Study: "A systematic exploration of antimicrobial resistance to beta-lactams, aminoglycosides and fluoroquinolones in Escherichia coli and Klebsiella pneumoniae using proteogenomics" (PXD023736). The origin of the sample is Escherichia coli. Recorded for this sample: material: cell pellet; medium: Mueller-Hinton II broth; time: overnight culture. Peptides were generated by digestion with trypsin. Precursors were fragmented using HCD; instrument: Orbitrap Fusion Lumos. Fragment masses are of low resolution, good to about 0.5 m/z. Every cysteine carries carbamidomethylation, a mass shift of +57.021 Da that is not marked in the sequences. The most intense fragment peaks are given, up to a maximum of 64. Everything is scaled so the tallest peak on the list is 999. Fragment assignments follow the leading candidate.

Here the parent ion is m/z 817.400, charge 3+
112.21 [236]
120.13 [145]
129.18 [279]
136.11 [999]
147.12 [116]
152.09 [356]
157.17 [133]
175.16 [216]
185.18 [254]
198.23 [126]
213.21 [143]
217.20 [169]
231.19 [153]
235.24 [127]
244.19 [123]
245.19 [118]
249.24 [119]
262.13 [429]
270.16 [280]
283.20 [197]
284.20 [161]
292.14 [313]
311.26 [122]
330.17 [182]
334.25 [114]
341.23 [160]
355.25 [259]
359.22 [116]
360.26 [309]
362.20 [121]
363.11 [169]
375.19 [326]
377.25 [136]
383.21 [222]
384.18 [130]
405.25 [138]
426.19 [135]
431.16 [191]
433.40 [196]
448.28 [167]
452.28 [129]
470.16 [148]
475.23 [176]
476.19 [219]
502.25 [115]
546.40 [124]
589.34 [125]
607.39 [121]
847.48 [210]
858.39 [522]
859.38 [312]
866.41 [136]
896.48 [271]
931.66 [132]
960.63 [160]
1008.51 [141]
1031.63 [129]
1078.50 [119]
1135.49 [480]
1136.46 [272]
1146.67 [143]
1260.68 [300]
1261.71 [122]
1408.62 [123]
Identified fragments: y1 175.16; y3 360.26; y4 475.23; y8 858.39; y10 1078.50; y11 1135.49; y14 1408.62; y17^2+ 847.48; y19^2+ 931.66; b2 129.18; b3 292.14; b4 405.25; b5 476.19; b6 589.34; y1-H2O 157.17; a4 377.25; a5 448.28; Y immonium 136.11; y8 M+1 859.38; y11 M+1 1136.46
Best match: AGYIALAPDGLSSVGGYPGNDDKGR
P(correct): 0.99
Monoisotopic mass: 2449.1874 Da | Backbone bonds with an ion: 13 of 24 | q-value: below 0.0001 | From protein: Putative hydrolase fragment YghX (yghX, Q7DFU6) | Location: 83-107